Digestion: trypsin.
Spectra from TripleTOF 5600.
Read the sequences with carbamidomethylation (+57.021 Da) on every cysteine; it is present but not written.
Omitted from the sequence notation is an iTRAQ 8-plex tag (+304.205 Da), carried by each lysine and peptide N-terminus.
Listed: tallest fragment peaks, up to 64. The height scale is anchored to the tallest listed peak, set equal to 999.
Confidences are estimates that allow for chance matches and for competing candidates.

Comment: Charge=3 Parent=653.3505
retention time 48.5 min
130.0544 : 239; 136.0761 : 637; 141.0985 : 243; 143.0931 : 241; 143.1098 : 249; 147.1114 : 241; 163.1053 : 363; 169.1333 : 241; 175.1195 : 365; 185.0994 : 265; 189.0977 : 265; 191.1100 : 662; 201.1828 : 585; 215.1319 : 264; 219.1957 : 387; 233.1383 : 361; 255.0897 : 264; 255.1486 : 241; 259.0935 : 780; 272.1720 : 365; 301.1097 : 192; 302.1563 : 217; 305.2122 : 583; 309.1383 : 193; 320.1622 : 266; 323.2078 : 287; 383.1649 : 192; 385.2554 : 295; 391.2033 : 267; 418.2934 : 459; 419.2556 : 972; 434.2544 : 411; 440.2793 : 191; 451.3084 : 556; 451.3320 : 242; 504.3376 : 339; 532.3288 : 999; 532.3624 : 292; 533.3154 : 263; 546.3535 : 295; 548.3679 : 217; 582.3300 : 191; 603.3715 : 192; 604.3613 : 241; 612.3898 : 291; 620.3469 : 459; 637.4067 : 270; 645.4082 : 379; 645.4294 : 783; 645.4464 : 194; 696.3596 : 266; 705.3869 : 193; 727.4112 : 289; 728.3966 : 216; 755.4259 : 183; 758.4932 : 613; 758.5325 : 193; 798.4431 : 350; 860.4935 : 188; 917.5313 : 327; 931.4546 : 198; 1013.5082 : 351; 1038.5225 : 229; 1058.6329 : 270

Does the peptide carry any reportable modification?
Yes. Modification entry: deamidation on N2.

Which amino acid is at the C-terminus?
R, arginine.

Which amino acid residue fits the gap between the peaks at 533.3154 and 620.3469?
A difference of 87.0315 is observed; it matches serine (S), residue mass 87.0320.

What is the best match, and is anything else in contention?
IN(deam)SYTEFADNILPR (95%)

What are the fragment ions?
Y immonium = 136.0761, y1 = 175.1195, y2-NH3 = 255.1486, y2 = 272.1720, tag ion = 305.2122, y3 = 385.2554, b1 = 418.2934, b2 = 533.3154, y5 = 612.3898, b3 = 620.3469, y6 = 727.4112, y7 = 798.4431, b6 = 1013.5082

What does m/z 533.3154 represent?
The ion at m/z 533.3154 is b2, corresponding to the first 2 residues (IN), charge 1+.